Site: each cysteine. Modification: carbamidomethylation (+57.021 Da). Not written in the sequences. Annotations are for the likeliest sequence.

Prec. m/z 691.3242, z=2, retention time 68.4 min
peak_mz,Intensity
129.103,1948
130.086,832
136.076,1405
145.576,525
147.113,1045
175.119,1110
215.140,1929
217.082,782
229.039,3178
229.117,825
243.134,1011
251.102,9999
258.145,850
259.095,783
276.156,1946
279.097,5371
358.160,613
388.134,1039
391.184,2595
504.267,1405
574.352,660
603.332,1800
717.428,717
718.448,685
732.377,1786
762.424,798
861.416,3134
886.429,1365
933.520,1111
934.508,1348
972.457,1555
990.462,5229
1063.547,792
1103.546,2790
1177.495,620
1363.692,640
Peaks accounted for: [(147.113, "y1 +K"), (276.156, "y2 +E"), (391.184, "y3 +D"), (504.267, "y4 +I"), (603.332, "y5 +V"), (732.377, "y6 +E"), (861.416, "y7 +E"), (990.462, "y8 +E"), (1103.546, "y9 +I"), (279.097, "b2 +DY"), (129.103, "y1-H2O"), (130.086, "y1-NH3"), (258.145, "y2-H2O"), (972.457, "y8-H2O"), (251.102, "a2"), (215.140, "internal IE-CO"), (229.117, "internal EV"), (243.134, "internal IE"), (358.160, "internal EEV"), (388.134, "internal EEE"), (136.076, "Imm-Y")]
Proposed peptide: DYIEEEVIDEK (prob. 99%)
Mods: none
Monoisotopic mass: 1380.6297 Da
Mass error: +3.0 ppm
Observed mass: 1380.634 Da

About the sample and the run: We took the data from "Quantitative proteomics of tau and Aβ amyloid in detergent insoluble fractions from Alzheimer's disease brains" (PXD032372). Species: Homo sapiens. Recorded for this sample: material: frontal cortex; clinical group: Alzheimer's disease. Proteolytic enzyme: trypsin. The mass spectrometer used was Orbitrap Eclipse, with HCD as the fragmentation method.